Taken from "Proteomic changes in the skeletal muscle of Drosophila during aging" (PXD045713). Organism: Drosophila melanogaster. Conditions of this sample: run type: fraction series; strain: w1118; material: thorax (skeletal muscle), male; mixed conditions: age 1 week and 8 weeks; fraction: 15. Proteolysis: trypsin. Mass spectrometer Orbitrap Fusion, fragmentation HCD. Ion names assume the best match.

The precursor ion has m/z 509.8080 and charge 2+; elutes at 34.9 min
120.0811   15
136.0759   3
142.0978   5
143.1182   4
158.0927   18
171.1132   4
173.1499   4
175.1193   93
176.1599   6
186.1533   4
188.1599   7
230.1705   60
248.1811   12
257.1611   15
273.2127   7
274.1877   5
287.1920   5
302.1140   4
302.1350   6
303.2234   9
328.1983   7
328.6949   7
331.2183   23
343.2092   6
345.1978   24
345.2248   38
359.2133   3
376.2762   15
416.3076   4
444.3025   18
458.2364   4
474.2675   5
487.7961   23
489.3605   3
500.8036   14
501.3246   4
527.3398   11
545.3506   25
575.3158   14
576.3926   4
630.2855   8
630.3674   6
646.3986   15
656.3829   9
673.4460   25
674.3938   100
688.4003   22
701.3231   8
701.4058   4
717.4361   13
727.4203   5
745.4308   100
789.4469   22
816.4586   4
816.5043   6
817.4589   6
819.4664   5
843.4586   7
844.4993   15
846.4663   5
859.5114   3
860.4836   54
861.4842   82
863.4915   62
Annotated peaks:
y1+ 175.1193
y2+ 274.1877
y3+ 345.2248
y4+ 474.2675
y5+ 575.3158
y6+ 688.4003
b1+ 331.2183
b2+ 444.3025
b3+ 545.3506
b4+ 674.3938
b5+ 745.4308
b6+ 844.4993
y1-NH3+ 158.0927
y2-NH3+ 257.1611
y3-NH3+ 328.1983
b3-H2O+ 527.3398
b4-H2O+ 656.3829
b5-H2O+ 727.4203
a1+ 303.2234
a2+ 416.3076
a4+ 646.3986
a5+ 717.4361
a6+ 816.5043
parent-H2O++ 500.8036
int. AV-CO 143.1182
int. AV 171.1132
int. TEA 302.1350
cleaved tag 230.1705
Putative peptide: (tmt)-TLTEAVR [firm]
Modifications: a TMT 6/10/11-plex tag on the N-terminus | Formula: C41[13C]4H80N11[15N]O14 | Bonds covered: 6 of 6 | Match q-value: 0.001 | Precursor neutral mass: 1017.601 Da | Order taken from the database: none